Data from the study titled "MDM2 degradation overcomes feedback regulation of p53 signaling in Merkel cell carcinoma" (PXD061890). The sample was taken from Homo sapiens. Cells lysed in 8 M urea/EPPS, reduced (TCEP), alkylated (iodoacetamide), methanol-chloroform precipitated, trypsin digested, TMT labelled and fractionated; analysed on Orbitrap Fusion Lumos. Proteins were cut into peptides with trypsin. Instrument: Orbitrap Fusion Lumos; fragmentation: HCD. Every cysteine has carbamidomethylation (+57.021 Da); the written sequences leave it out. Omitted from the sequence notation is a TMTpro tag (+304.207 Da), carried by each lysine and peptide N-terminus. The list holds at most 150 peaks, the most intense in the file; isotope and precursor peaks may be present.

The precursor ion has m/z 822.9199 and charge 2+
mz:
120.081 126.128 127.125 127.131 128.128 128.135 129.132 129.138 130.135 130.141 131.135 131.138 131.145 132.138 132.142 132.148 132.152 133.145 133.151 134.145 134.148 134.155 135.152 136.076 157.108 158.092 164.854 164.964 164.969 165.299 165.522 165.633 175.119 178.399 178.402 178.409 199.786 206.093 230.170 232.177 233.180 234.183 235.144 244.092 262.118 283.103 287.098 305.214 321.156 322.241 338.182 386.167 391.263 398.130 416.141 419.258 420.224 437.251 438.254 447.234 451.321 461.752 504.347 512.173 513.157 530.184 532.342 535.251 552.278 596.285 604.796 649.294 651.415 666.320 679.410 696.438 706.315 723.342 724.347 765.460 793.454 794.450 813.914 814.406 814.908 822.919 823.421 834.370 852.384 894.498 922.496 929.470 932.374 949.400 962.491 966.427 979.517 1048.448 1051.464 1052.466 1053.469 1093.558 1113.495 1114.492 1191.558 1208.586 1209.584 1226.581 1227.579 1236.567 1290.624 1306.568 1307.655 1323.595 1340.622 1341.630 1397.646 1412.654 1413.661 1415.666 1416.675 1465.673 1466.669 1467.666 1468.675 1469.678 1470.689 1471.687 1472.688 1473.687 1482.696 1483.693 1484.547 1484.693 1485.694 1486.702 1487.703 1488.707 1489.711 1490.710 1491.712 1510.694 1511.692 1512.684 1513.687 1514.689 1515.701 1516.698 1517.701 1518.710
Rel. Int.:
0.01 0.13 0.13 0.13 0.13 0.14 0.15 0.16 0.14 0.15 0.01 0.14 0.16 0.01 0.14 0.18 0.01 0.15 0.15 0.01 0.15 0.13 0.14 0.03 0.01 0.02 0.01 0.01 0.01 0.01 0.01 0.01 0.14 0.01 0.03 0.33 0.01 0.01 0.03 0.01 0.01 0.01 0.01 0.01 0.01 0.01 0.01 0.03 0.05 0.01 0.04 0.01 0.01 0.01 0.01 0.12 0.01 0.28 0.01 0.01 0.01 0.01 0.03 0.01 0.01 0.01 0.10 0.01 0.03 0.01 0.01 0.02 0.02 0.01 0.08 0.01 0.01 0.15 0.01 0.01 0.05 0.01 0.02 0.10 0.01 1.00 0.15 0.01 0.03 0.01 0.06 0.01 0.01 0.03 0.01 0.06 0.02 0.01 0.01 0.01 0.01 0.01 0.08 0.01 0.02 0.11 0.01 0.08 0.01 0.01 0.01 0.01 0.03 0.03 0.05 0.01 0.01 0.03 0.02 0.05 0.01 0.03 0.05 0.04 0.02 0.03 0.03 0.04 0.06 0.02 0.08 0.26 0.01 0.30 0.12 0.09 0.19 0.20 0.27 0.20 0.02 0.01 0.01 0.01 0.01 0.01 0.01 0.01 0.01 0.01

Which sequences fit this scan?
NLFNEGNDVYR (99%)

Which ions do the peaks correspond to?
175.119: y1, 338.182: y2, 437.251: y3, 552.278: y4, 666.320: y5, 723.342: y6, 852.384: y7, 966.427: y8, 1113.495: y9, 1226.581: y10, 419.258: b1, 532.342: b2, 679.410: b3, 793.454: b4, 922.496: b5, 979.517: b6, 1093.558: b7, 1208.586: b8, 1307.655: b9, 157.108: y1-H2O, 158.092: y1-NH3, 321.156: y2-NH3, 420.224: y3-NH3, 535.251: y4-NH3, 649.294: y5-NH3, 706.315: y6-NH3, 834.370: y7-H2O, 949.400: y8-NH3, 962.491: b6-NH3, 1191.558: b8-NH3, 1290.624: b9-NH3, 391.263: a1, 504.347: a2, 651.415: a3, 765.460: a4, 894.498: a5, 813.914: precursor-H2O(2+), 814.406: precursor-NH3(2+), 822.919: precursor(2+), 244.092: internal-NE, 262.118: internal-FN, 287.098: internal-GND, 386.167: internal-GNDV, 416.141: internal-EGND, 120.081: immonium F, 136.076: immonium Y, 305.214: whole tag, 126.128: tag reporter, 127.125: tag reporter, 127.131: tag reporter, 128.128: tag reporter, 128.135: tag reporter, 129.132: tag reporter, 129.138: tag reporter, 130.135: tag reporter, 130.141: tag reporter, 131.135: tag reporter, 131.138: tag reporter, 131.145: tag reporter, 132.138: tag reporter, 132.142: tag reporter, 132.148: tag reporter, 132.152: tag reporter, 133.145: tag reporter, 133.151: tag reporter, 134.145: tag reporter, 134.148: tag reporter, 134.155: tag reporter, 135.152: tag reporter, 438.254: y3 iso1, 724.347: y6 iso1, 794.450: b4 iso1, 814.908: precursor-NH3(2+) iso1, 823.421: precursor(2+) iso1, 1114.492: y9 iso1, 1209.584: b8 iso1, 1227.579: y10 iso1

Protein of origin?
Zinc finger CCCH domain-containing protein 7A (ZC3H7A, Q8IWR0), residues 45 to 55.

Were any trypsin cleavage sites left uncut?
None present.

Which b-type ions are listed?
b1, b2, b3, b4, b5, b6, b7, b8 and b9.

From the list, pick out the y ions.
y1, y2, y3, y4, y5, y6, y7, y8, y9 and y10.